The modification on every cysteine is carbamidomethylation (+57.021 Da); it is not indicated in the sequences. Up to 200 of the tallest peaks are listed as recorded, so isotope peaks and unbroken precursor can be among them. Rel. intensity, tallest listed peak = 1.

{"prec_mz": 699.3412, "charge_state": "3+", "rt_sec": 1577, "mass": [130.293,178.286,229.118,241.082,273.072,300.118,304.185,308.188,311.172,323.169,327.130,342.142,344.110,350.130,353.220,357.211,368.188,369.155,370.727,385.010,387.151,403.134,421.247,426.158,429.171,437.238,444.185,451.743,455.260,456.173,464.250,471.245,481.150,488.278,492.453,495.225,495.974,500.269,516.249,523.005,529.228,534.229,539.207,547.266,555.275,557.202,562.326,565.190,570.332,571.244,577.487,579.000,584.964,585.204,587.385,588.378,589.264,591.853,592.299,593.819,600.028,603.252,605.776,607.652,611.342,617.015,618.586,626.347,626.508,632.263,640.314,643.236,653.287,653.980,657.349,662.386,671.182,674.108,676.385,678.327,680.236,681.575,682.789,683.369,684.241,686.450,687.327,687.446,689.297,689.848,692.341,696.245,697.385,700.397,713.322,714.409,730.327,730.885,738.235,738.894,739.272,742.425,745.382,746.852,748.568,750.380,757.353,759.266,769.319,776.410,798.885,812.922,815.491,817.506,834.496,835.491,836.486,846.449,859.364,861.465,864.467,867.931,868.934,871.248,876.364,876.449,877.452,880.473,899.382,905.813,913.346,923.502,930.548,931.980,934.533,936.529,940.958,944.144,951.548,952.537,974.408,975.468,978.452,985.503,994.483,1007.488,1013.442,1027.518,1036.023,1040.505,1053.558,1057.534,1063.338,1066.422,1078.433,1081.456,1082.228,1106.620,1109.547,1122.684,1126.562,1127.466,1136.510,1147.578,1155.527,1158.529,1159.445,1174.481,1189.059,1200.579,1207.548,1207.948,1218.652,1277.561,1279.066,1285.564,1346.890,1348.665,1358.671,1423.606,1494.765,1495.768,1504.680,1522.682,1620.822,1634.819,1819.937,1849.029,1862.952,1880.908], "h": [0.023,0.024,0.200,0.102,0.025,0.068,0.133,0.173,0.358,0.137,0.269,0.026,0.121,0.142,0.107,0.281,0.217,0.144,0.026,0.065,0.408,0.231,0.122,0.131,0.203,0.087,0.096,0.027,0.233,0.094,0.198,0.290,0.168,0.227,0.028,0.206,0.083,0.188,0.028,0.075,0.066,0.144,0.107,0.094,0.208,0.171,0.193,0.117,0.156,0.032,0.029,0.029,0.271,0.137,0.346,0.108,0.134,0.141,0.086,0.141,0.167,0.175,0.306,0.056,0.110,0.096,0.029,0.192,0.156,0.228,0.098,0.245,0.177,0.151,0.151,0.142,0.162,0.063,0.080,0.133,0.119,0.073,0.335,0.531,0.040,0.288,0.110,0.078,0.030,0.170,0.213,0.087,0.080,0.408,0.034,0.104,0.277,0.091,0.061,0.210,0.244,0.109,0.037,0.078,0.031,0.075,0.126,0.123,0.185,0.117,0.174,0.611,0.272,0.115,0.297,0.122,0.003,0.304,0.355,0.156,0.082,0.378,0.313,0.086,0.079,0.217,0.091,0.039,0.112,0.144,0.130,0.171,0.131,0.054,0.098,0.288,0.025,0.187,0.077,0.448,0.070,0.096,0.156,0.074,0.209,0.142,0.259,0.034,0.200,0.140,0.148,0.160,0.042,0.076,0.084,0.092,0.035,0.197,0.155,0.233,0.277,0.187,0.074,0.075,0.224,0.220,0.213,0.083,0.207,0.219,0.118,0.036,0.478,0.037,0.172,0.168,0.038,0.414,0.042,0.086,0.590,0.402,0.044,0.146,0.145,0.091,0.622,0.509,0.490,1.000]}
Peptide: NTEQEEGGEAVHEVEVVIK
Match probability: 0.99
Also possible: nothing close
PTMs: none | Chemical formula: C88H142N24O35 | Monoisotopic mass: 2095.0069 Da | Error: -2.5 ppm | Explained intensity: 20% | Bonds covered: 10 of 18 | Organism: Homo sapiens | Observed mass: 2095.002 Da | Order taken from the database: N1-T2, Q4-E5, E9-V11, E15-I18
Peak assignments: 587.385: y5, 686.450: y6 +V, 815.491: y7 +E, 952.537: y8 +H, 626.347: y11(2+) +EAV, 683.369: y13(2+) +GG, 1494.765: y14 +E, 876.449: y16(2+) +QE, 1880.908: y17 +E, 940.958: y17(2+), 975.468: b18(2+), 934.533: y8-H2O, 738.894: y14-H2O(2+), 867.931: y16-NH3(2+), 327.130: b3-H2O, 456.173: b4-NH3, 585.204: b5-NH3, 1127.466: b11-NH3, 632.263: b12-H2O(2+), 387.151: int. EQE, 1495.768: y14 13C

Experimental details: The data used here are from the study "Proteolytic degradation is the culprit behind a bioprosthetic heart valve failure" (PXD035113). The sample was prepared from Homo sapiens. The proteins were cleaved with trypsin. Data were collected on maXis.